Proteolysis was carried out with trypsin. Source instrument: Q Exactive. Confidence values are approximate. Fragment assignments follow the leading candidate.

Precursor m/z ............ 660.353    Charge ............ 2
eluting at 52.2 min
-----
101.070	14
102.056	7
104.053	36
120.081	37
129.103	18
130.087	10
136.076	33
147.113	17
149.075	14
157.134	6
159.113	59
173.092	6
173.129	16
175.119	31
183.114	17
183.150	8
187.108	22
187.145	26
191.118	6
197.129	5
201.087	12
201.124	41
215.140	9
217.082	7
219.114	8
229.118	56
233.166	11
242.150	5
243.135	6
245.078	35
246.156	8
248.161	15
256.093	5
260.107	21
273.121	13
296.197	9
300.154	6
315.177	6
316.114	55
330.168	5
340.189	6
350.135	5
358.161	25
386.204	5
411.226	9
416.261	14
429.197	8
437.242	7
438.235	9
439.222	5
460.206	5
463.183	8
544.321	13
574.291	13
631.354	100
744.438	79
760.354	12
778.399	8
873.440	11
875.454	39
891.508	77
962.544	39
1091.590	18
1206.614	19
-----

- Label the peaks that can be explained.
  175.119 [y1]; 246.156 [y2]; 416.261 [y4]; 544.321 [y5]; 631.354 [y6]; 744.438 [y7]; 891.508 [y8]; 962.544 [y9]; 1091.590 [y10]; 1206.614 [y11]; 229.118 [b2]; 358.161 [b3]; 429.197 [b4]; 201.124 [a2]; 330.168 [a3]; 173.092 [int EA-CO]; 191.118 [int AF-CO]; 201.087 [int EA]; 217.082 [int DE-CO]; 219.114 [int AF]; 242.150 [int GLA]; 245.078 [int DE]; 273.121 [int SQG]; 316.114 [int DEA]; 386.204 [int ISQG]; 463.183 [int DEAF]; 101.070 [Imm-Q]; 102.056 [Imm-E]; 120.081 [Imm-F]

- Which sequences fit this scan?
  1. IDEAFISQGLAR (99%)
Likely interfering peptide: SVMQIADYYTK, charge 2, m/z 659.82; its peaks: 147.113 [y1]; 187.108 [b2]; 248.161 [y2]; 411.226 [y3]; 574.291 [y4]; 760.354 [y6]; 873.440 [y7]